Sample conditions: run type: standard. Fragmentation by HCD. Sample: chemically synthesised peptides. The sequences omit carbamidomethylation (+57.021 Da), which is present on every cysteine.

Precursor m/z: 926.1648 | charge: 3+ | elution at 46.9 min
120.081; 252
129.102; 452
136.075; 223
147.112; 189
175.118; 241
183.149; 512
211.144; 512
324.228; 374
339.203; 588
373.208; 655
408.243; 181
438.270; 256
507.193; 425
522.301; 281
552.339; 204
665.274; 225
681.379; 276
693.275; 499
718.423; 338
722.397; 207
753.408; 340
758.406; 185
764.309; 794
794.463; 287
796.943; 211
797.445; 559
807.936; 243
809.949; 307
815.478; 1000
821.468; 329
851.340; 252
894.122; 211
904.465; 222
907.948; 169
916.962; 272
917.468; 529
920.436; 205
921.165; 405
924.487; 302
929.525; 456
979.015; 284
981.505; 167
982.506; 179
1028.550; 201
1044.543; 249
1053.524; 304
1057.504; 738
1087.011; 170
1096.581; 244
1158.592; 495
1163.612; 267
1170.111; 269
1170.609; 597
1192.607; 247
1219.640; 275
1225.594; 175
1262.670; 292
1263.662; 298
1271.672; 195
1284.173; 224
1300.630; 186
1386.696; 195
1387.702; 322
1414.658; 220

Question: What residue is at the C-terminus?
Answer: The residue is arginine (R).

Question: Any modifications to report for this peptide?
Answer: No, nothing to report.

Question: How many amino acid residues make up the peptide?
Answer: 24 residues.

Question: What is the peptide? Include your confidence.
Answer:
* PLQVFHVNVEVKDINDNPPVFSLR | 99%

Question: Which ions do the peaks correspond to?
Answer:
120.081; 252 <imm. F>
129.102; 452 <?>
136.075; 223 <?>
147.112; 189 <?>
175.118; 241 <y1>
183.149; 512 <a2>
211.144; 512 <b2>
324.228; 374 <?>
339.203; 588 <b3>
373.208; 655 <?>
408.243; 181 <y7++>
438.270; 256 <b4>
507.193; 425 <?>
522.301; 281 <y4>
552.339; 204 <?>
665.274; 225 <?>
681.379; 276 <?>
693.275; 499 <?>
718.423; 338 <y6>
722.397; 207 <b6>
753.408; 340 <b13++>
758.406; 185 <?>
764.309; 794 <?>
794.463; 287 <?>
796.943; 211 <?>
797.445; 559 <?>
807.936; 243 <?>
809.949; 307 <b14++>
815.478; 1000 <y7>
821.468; 329 <b7>
851.340; 252 <?>
894.122; 211 <?>
904.465; 222 <?>
907.948; 169 <?>
916.962; 272 <?>
917.468; 529 <?>
920.436; 205 <?>
921.165; 405 <?>
924.487; 302 <b16++>
929.525; 456 <y8>
979.015; 284 <?>
981.505; 167 <b17++>
982.506; 179 <?>
1028.550; 201 <?>
1044.543; 249 <y9>
1053.524; 304 <?>
1057.504; 738 <?>
1087.011; 170 <?>
1096.581; 244 <y19++>
1158.592; 495 <y10>
1163.612; 267 <b10>
1170.111; 269 <y20++>
1170.609; 597 <y20++ isotope>
1192.607; 247 <b21-H2O++>
1219.640; 275 <y21++>
1225.594; 175 <?>
1262.670; 292 <b11>
1263.662; 298 <?>
1271.672; 195 <y11>
1284.173; 224 <?>
1300.630; 186 <?>
1386.696; 195 <y12>
1387.702; 322 <y12 isotope>
1414.658; 220 <?>